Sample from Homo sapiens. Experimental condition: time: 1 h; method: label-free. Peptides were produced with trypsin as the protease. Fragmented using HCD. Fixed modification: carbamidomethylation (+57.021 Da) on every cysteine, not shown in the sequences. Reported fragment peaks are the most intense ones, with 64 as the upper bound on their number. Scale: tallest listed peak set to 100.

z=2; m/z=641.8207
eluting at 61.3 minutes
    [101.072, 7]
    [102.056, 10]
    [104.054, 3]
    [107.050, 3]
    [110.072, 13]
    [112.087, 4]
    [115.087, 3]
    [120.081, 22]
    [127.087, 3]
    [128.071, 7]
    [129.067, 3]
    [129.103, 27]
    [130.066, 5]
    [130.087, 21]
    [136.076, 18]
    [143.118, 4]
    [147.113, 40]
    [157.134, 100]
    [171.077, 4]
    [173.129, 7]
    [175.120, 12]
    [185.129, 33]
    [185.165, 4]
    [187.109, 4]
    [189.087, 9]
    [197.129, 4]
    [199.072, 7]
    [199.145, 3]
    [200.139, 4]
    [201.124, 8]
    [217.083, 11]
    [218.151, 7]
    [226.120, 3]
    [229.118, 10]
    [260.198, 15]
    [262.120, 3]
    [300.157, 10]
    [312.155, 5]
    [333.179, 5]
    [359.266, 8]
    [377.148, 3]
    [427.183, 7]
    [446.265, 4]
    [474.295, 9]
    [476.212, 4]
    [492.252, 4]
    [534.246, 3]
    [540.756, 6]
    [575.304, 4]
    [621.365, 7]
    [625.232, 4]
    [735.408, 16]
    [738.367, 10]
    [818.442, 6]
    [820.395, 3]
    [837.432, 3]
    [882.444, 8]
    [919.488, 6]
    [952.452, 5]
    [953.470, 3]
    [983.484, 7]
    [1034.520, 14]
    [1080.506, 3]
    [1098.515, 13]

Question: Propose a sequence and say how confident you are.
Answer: ALDTM[Oxidation]NFDVIK
Conf.: high, 99%

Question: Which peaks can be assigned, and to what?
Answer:
104.054: imm. M
120.081: imm. F
129.103: y1-H2O
130.087: y1-NH3
147.113: y1
157.134: a2
185.129: b2
201.124: int(LD-CO)
229.118: int(LD)
260.198: y2
262.120: int(NF)
300.157: b3
359.266: y3
377.148: int(NFD)
474.295: y4
476.212: int(NFDV)
492.252: y8^2+
540.756: y9-H2O^2+
621.365: y5
735.408: y6
818.442: y7-CH4SO
882.444: y7
919.488: y8-CH4SO
983.484: y8
1034.520: y9-CH4SO
1080.506: y9-H2O
1098.515: y9
Probably co-isolated: ESLDVYELDAK [z=2] - b2 217.083, y2 218.151, y3 333.179, y4 446.265, y5 575.304, y6 738.367